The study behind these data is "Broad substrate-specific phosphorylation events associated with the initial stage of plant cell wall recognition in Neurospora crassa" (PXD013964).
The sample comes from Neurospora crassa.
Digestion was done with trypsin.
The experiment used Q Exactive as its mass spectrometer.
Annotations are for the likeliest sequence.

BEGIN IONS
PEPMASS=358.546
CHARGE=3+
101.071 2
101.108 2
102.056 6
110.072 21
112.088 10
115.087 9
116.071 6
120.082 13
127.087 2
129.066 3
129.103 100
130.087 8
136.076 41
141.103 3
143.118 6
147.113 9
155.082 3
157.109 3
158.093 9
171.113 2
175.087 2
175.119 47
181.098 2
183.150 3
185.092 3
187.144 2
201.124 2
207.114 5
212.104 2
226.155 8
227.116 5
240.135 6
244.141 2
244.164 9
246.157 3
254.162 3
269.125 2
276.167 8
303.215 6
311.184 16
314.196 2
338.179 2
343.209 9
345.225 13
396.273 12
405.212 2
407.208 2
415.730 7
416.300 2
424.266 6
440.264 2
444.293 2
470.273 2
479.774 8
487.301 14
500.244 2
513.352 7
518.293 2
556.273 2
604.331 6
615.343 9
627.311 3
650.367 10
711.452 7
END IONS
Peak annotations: 129.103: y1-H2O, 136.076: immonium Y, 311.184: b3, 487.301: y4, 396.273: a4, 650.367: y5, 112.088: immonium R-NH3, 147.113: y1, 244.164: y2, 130.087: y1-NH3, 226.155: y2-H2O, 415.730: b7²⁺, 424.266: b4, 254.162: b2, 407.208: internal YSR, 101.108: immonium K, 470.273: y4-NH3
Ranked matches:
#1 RPGIYSRPK	99%
Explained intensity: 49%
Bond coverage: 6 of 8
Source protein: Life-span regulatory factor domain-containing protein (NCU06203, Q7SBC0)
Protein positions: 236-244
Protein's organism: Neurospora crassa
Precursor neutral mass: 1072.616 Da
Order not shown by the fragments: R1-P2, S6-R7